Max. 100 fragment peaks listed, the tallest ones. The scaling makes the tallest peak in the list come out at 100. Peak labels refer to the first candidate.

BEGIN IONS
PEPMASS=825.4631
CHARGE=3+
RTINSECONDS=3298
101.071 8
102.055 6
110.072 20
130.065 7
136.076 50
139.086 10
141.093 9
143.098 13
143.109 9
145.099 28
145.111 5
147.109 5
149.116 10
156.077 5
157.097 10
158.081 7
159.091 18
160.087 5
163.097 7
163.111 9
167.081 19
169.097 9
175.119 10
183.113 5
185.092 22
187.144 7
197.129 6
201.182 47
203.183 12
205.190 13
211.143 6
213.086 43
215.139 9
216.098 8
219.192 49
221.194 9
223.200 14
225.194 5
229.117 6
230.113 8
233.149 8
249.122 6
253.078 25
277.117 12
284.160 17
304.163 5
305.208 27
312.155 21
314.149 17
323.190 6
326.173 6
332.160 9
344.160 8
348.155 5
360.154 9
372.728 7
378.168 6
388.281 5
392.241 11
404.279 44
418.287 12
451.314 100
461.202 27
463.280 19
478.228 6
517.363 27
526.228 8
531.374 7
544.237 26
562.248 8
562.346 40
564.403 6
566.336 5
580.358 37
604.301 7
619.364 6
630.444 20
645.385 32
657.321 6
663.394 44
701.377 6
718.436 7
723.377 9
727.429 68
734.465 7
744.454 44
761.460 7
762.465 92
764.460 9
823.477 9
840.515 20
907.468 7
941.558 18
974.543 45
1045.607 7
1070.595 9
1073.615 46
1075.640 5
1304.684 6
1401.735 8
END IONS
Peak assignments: 102.055 -> Imm-E | 284.160 -> int VPS | 312.155 -> int VPD | 314.149 -> int PSF-H2O | 332.160 -> int PSF | 392.241 -> b1 | 451.314 -> y1 | 461.202 -> int PSFE | 463.280 -> b2 | 562.248 -> int PSFET | 562.346 -> b3 | 580.358 -> y2 | 645.385 -> b4-H2O | 663.394 -> b4 | 701.377 -> y9^2 | 727.429 -> y3 | 734.465 -> a5 | 744.454 -> b5-H2O | 762.465 -> b5 | 823.477 -> y4-NH3 | 840.515 -> y4 | 941.558 -> y5 | 974.543 -> b7 | 1070.595 -> y6 | 1073.615 -> b8 | 1304.684 -> y8 | 1401.735 -> y9
Sequence: (itraq8)-SAVTVPDVPSFETLFEK(itraq8)
Certainty: near certain, 99%
Elemental formula: C100[13C]14H180N24[15N]2O34
Monoisotopic mass: 2473.3566 Da
Error: +4.4 ppm
Bond coverage: 14 of 16
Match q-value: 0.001
Observed mass: 2473.367 Da
Specificity: one end was not made by the enzyme
Residues whose order the peaks leave open: P6-D7, S10-F11

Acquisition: Material from Penaeus vannamei was analysed. Sample details: material: hepatopancreas; treatment: white spot syndrome virus infection; time: 12 h post infection. The protease used was trypsin. Tandem mass spectra were obtained on Q Exactive HF.